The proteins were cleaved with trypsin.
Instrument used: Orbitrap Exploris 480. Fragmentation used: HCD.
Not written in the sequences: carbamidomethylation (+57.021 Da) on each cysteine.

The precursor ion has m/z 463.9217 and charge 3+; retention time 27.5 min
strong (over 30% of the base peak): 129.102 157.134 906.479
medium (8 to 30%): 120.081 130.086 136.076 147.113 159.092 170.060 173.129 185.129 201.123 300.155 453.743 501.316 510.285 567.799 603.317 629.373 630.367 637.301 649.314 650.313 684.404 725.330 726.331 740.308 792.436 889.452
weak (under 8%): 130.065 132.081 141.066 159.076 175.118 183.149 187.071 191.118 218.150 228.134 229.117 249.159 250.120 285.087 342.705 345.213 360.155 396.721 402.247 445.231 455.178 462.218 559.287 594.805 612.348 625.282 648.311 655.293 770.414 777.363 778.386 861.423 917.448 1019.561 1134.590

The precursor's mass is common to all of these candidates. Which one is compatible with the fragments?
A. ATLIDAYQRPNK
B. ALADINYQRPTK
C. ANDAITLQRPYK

Pick B, ALADINYQRPTK. b and y ions that find a matching peak: 1 for A, 14 for B and 1 for C.

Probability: 99%
Identified fragments:
a2	157.134
y1-18	129.102
y7	906.479
y10(2+)	603.317
Imm-Y	136.076
y6	792.436
b2	185.129
internal DI-28	201.123
y5	629.373
y1	147.113
y8(2+)	510.285
y9(2+)	567.799
y7(2+)	453.743
y4	501.316
y1-17	130.086
internal LAD	300.155
internal AD	187.071
y3	345.213
internal IN	228.134
y8	1019.561
y10-17(2+)	594.805
internal AD-28	159.076
internal DI	229.117
y5-17	612.348
y9	1134.590
y6(2+)	396.721
y9-17(2+)	559.287
y7-17(2+)	445.231